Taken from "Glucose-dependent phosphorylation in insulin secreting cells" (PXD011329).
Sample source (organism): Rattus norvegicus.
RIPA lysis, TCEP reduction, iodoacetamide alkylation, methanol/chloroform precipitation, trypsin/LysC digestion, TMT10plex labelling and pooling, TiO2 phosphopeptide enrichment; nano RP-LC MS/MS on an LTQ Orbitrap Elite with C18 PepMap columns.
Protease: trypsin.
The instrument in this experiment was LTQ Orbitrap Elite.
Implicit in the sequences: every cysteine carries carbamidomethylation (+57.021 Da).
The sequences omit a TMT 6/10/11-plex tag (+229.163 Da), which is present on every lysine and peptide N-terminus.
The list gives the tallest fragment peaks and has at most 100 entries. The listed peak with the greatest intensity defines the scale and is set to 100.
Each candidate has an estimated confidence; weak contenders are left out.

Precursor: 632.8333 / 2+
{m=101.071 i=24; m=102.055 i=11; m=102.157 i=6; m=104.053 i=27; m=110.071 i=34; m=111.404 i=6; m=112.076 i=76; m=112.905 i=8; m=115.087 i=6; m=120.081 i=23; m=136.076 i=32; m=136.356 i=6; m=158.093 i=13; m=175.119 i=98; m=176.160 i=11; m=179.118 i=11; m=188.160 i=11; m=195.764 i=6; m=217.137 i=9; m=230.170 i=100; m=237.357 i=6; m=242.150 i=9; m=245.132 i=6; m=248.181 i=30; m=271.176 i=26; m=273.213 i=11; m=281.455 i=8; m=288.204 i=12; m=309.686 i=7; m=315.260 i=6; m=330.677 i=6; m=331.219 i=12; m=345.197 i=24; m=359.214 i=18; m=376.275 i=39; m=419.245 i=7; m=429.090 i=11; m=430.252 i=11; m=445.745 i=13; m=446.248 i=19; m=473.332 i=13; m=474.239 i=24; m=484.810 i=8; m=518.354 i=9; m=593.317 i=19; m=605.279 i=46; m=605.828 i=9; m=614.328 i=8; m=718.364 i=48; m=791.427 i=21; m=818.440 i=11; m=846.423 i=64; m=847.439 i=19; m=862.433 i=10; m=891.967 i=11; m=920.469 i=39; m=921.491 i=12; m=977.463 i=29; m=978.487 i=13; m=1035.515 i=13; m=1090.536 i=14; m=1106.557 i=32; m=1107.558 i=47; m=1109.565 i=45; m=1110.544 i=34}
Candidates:
* DEMLQMIR (prob. 0.99)
Modifications: only the fixed ones
Molecular formula: C50[13C]4H94N13[15N]O16S2
Share of listed intensity explained: 45%
Bonds covered: 7 of 7
Source protein: SWI/SNF related, matrix associated, actin dependent regulator of chromatin, subfamily a, member 5 (Smarca5, A0A8I5ZQQ5)
Position in protein: 647-654
Measured neutral mass: 1263.652 Da
Order not fixed by the main ion series: none
Assignments:
ion	m/z
cleaved tag	230.170
y1	175.119
b5	846.423
b4	718.364
b3	605.279
y7	920.469
b6	977.463
Imm-M	104.053
y2-NH3	271.176
b1	345.197
b2	474.239
Imm-Q	101.071
y6	791.427
a2	446.248
y1-NH3	158.093
y2	288.204
Imm-E	102.055
y3	419.245